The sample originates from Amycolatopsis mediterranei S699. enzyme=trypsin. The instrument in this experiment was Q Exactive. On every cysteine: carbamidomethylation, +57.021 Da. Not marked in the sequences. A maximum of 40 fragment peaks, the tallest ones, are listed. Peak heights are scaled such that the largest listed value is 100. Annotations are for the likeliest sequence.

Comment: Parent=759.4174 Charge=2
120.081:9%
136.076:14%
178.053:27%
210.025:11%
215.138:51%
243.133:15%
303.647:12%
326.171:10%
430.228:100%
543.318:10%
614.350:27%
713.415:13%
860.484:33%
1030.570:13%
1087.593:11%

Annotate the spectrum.
430.23 [y4], 543.32 [y5], 614.35 [y6], 713.42 [y7], 860.48 [y8], 243.13 [b2], 326.17 [b3-H2O], 215.14 [a2], 120.08 [F immonium]

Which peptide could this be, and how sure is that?
  ELTSGGLFVALPGEK (prob. 99%)

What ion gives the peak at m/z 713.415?
m/z 713.415 is y7: the last 7 residues (VALPGEK), charge 1+.

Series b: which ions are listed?
b2.